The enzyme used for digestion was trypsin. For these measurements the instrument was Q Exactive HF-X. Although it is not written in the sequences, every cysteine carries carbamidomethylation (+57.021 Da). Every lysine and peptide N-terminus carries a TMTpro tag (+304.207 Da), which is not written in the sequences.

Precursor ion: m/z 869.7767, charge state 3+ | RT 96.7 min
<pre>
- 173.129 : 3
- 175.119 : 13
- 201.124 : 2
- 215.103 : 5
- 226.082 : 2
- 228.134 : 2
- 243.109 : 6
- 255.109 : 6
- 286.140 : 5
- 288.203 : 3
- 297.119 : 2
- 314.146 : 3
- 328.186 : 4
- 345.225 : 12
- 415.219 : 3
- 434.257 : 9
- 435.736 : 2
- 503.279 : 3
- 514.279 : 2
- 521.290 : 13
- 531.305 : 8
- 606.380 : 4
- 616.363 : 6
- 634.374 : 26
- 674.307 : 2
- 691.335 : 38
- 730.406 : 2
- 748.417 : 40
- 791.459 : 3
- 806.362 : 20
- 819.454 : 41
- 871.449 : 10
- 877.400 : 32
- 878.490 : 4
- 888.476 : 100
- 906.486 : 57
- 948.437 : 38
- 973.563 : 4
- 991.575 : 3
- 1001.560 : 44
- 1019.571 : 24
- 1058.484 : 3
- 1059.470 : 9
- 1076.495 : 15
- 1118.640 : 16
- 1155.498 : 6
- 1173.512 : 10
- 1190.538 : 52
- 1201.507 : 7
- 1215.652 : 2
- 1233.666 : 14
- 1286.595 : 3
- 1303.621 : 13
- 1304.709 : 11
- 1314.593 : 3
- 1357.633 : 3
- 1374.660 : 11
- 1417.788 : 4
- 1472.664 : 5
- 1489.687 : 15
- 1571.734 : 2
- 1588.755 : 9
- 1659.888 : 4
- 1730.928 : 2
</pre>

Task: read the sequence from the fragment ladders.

With m/z 869.7767 and charge 3+, the precursor has a neutral mass of 2606.308 Da.

Reading the y ions from the C-terminus, with water plus a proton (19.018) as the start:
y1 175.119: +156.101 = R
y2 288.203: +113.084 = L/I
y3 345.225: +57.022 = G
y4 531.305: +186.080 = W
y5 691.335: +160.030 = C(+57.02)
y6 806.362: +115.027 = D
y7 877.400: +71.038 = A
y8 948.437: +71.037 = A
y9 1076.495: +128.058 = Q
y10 1190.538: +114.043 = N
y11 1303.621: +113.083 = L/I
y12 1374.660: +71.039 = A
y13 1489.687: +115.027 = D
y14 1588.755: +99.068 = V
Step from the final y ion to the whole peptide (MH+): 1018.56 = an unassigned stretch

From a start of one proton (1.007), the b ions read from the N-terminal end:
b1 434.257: +433.250 = E with the terminal +304.21
b2 521.290: +87.033 = S
b3 634.374: +113.084 = L/I
b4 748.417: +114.043 = N
b5 819.454: +71.037 = A
b6 906.486: +87.032 = S
b7 1019.571: +113.085 = L/I
b8 1118.640: +99.069 = V
b9 1233.666: +115.026 = D
b10 1304.709: +71.043 = A
b11 1417.788: +113.079 = L/I
b13 1659.888: +242.100 = a gap that fits N + Q (order open)
b14 1730.928: +71.040 = A

With a calculated mass of 2606.308 Da, ESLNASIVDAINQAADCWGIR is the matched peptide. The steps do not tell L from I, so the letters chosen there are not shown by the ladders.

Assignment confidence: 99%
Fragment assignments: 888.476 (b6-18), 906.486 (b6), 1190.538 (y10), 1001.560 (b7-18), 819.454 (b5), 748.417 (b4), 691.335 (y5), 948.437 (y8), 877.400 (y7), 634.374 (b3), 1019.571 (b7), 806.362 (y6), 1118.640 (b8), 1489.687 (y13), 1076.495 (y9), 1233.666 (b9), 1303.621 (y11), 175.119 (y1), 521.290 (b2), 345.225 (y3), 1374.660 (y12), 1304.709 (b10), 1173.512 (y10-17), 1588.755 (y14), 1059.470 (y9-17), 434.257 (b1), 531.305 (y4), 616.363 (b3-18), 243.109 (NQ internal), 1472.664 (y13-17), 215.103 (VD internal), 286.140 (VDA internal), 878.490 (a6), 1417.788 (b11), 328.186 (IVD internal), 1659.888 (b13), 606.380 (a3), 503.279 (b2-18), 1286.595 (y11-17), 288.203 (y2), 1058.484 (y9-18), 991.575 (a7), 173.129 (SL-28 internal), 1357.633 (y12-17), 314.146 (NQA internal), 415.219 (SIVD internal), 791.459 (a5), 1215.652 (b9-18), 201.124 (SL internal), 730.406 (b4-18), 674.307 (y5-17), 1730.928 (b14), 1571.734 (y14-17), 514.279 (y4-17), 228.134 (LN internal)